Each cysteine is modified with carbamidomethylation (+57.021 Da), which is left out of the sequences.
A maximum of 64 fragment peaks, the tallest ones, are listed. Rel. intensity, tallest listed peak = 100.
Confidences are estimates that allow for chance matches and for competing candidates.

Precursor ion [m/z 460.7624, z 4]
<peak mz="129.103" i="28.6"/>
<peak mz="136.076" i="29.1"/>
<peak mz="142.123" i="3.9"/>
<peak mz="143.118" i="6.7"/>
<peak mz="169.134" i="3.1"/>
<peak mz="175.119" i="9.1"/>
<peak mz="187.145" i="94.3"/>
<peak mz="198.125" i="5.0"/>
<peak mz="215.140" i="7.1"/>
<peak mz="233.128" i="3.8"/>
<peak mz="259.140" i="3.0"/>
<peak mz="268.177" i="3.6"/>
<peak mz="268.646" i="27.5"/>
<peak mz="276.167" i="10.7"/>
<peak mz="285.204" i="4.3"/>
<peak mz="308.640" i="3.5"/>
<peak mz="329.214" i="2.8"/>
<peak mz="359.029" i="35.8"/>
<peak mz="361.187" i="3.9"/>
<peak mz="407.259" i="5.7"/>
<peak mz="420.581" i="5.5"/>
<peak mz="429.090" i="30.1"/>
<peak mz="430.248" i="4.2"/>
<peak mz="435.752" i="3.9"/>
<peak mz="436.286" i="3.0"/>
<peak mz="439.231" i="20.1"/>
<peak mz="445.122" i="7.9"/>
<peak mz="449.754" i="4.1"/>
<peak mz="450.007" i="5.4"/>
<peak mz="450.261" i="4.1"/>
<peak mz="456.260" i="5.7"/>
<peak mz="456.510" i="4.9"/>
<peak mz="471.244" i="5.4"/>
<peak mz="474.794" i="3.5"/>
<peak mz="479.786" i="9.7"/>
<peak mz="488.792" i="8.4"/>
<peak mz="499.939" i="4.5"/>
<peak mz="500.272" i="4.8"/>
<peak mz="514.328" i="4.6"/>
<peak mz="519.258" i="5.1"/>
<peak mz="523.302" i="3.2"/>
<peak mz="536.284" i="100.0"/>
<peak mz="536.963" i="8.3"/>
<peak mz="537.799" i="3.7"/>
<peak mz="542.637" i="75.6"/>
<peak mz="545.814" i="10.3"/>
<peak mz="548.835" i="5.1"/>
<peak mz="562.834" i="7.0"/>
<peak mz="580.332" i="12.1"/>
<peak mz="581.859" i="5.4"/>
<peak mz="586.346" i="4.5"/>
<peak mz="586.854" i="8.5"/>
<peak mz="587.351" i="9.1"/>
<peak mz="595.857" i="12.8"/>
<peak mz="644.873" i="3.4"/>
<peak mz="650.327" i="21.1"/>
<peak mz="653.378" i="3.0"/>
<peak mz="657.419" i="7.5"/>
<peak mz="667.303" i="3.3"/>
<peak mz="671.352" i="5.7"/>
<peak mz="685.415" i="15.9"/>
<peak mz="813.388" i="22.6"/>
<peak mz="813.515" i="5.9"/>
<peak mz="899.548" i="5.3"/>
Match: TIKRPFGVKYNPYTR
Probability: 0.99
Next best: none found
Formula: C86H134N24O21; Theoretical neutral mass: 1839.0155 Da; Matched intensity: 64%; Bond coverage: 11 of 14; Source protein: Tryptophan 5-hydroxylase 1 (TPH1, P17752); Stretches of unproven order: P5-V8
Fragment annotation:
136.08 imm. Y
175.12 y(1)
187.15 a(2)
215.14 b(2)
259.14 y(2)-NH3
268.65 y(4) 2+
276.17 y(2)
285.20 internal KR
439.23 y(3)
456.26 precursor-H2O 4+
456.51 precursor-NH3 4+
471.24 y(7) 2+
499.94 y(12) 3+
500.27 y(12) 3+ iso1
514.33 b(9) 2+
519.26 y(4)-NH3
536.28 y(4)
542.64 y(13) 3+
580.33 y(14) 3+
586.85 b(10)-H2O 2+
587.35 b(10)-H2O 2+ iso1
595.86 b(10) 2+
650.33 y(5)
671.35 y(11) 2+
813.39 y(6)
899.55 b(8)

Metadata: Species of origin: Homo sapiens. Cleavage enzyme: trypsin. The fragments were produced by HCD.